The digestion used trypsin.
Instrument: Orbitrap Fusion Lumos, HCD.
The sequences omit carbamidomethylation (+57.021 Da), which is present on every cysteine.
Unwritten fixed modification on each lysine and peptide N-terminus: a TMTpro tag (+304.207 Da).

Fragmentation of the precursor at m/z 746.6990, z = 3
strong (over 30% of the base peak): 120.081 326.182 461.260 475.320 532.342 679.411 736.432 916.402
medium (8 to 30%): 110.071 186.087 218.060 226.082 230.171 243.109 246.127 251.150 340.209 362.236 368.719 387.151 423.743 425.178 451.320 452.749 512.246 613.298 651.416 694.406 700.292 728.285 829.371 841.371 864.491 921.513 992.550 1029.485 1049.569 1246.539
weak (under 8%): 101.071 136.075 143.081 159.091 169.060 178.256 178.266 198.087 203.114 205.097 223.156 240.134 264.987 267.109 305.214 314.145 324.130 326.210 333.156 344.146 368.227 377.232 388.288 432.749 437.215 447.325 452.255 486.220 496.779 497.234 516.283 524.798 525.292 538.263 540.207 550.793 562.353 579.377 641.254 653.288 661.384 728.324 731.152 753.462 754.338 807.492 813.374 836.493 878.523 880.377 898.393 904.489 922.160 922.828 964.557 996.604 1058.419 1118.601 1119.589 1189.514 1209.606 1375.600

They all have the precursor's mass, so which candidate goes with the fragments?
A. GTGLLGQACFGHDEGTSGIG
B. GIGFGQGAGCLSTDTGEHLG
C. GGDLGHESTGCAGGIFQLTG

It is B, GIGFGQGAGCLSTDTGEHLG.

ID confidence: 99%
What each peak is:
Imm-Q: 101.071
Imm-H: 110.071
Imm-F: 120.081
internal-GQ: 186.087
internal-GF: 205.097
internal-GC: 218.060
internal-HL-CO: 223.156
internal-GQG: 243.109
internal-HL: 251.150
internal-EH: 267.109
whole tag: 305.214
internal-GQGA: 314.145
internal-GEH: 324.130
y(3): 326.182
internal-FGQ: 333.156
b(1): 362.236
internal-TGEH: 425.178
y(4)-H2O: 437.215
a(2): 447.325
b(2): 475.320
y(5): 512.246
b(3): 532.342
y(6): 613.298
a(4): 651.416
b(4): 679.411
y(7): 728.324
b(5): 736.432
y(8): 829.371
a(6): 836.493
b(6): 864.491
y(9)-H2O: 898.393
b(7)-NH3: 904.489
y(9): 916.402
b(7): 921.513
a(8): 964.557
b(8): 992.550
y(10): 1029.485
b(9): 1049.569
y(11): 1189.514
b(10): 1209.606
y(12): 1246.539